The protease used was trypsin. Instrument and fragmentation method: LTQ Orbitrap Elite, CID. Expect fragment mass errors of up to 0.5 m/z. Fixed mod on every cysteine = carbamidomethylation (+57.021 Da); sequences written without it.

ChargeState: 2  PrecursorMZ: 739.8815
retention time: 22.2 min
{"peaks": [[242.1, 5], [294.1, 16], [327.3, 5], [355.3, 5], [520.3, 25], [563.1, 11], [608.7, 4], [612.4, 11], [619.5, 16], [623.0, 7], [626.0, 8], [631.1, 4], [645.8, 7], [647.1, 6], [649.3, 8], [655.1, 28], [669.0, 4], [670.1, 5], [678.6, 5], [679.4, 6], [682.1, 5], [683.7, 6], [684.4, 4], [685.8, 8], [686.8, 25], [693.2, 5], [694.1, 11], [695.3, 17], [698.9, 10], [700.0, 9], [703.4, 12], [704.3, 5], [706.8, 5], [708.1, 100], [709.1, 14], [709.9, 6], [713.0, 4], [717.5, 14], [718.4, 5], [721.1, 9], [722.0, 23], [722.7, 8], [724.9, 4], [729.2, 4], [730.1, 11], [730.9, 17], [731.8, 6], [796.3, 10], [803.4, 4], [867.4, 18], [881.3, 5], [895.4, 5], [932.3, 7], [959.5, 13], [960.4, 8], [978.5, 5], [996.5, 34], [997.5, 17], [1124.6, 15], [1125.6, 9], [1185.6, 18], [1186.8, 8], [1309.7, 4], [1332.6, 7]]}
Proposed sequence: AVALKEAM(ox)EPEFK
P(correct): 99%
Calculated monoisotopic mass: 1477.7487 Da; Mass error: -0.1 ppm; Share of listed intensity explained: 43%; Measured neutral mass: 1477.748 Da; Order not shown by the fragments: A1-V2, P10-E11
Fragment matches:
- 242.1: b3
- 294.1: y2
- 327.3: a4
- 355.3: b4
- 520.3: y4
- 563.1: y9²⁺
- 612.4: b6
- 619.5: y10²⁺
- 649.3: y5
- 655.1: y11²⁺
- 730.9: p-H2O²⁺
- 796.3: y6
- 867.4: y7
- 959.5: b9
- 960.4: b9 iso1
- 978.5: y8-H2O
- 996.5: y8
- 997.5: y8 iso1
- 1124.6: y9
- 1125.6: y9 iso1
- 1185.6: b11
- 1186.8: b11 iso1
- 1332.6: b12